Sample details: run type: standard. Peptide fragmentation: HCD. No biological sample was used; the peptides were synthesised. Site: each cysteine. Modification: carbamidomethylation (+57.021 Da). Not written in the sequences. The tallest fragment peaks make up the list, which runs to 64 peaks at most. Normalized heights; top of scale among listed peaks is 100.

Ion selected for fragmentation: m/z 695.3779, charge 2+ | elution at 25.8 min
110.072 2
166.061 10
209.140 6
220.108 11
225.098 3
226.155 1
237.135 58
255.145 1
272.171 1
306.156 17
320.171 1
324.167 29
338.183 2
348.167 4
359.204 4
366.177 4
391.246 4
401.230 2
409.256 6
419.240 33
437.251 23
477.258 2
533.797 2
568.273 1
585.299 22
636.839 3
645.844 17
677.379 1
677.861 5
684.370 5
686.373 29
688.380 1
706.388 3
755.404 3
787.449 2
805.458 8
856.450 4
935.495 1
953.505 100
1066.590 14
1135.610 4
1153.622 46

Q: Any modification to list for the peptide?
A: No modifications to list.

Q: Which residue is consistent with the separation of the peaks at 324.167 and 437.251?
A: The interval measures 113.084 and matches leucine or isoleucine (L/I), residue mass 113.084.

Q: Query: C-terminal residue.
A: Arginine, written R.

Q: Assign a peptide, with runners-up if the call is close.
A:
1. VHSLPTAVPESPR (0.99)

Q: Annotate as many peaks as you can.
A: 272.171 -> y_2 +PR | 359.204 -> y_3 +S | 585.299 -> y_5 +PE | 684.370 -> y_6 +V | 755.404 -> y_7 +A | 856.450 -> y_8 +T | 953.505 -> y_9 +P | 477.258 -> y_9++ | 1066.590 -> y_10 +L | 533.797 -> y_10++ | 1153.622 -> y_11 +S | 645.844 -> y_12++ +H | 237.135 -> b_2 +VH | 324.167 -> b_3 +S | 437.251 -> b_4 +L | 706.388 -> b_7 +PTA | 805.458 -> b_8 +V | 255.145 -> y_2-NH3 | 568.273 -> y_5-NH3 | 935.495 -> y_9-H2O | 1135.610 -> y_11-H2O | 636.839 -> y_12-H2O++ | 306.156 -> b_3-H2O | 419.240 -> b_4-H2O | 688.380 -> b_7-H2O | 787.449 -> b_8-H2O | 209.140 -> a_2 | 409.256 -> a_4 | 686.373 -> precursor-H2O++ | 225.098 -> int HS | 320.171 -> int HSL-H2O | 338.183 -> int HSL | 110.072 -> Imm-H

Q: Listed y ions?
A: y2, y3, y5, y6, y7, y8, y9, y10, y11 and y12.

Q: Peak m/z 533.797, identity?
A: Ion y_10++ is the peak at m/z 533.797: the last 10 residues (LPTAVPESPR), charge 2+.

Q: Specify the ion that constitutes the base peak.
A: The ion at m/z 953.505 is y_9, corresponding to the last 9 residues (PTAVPESPR), charge 1+.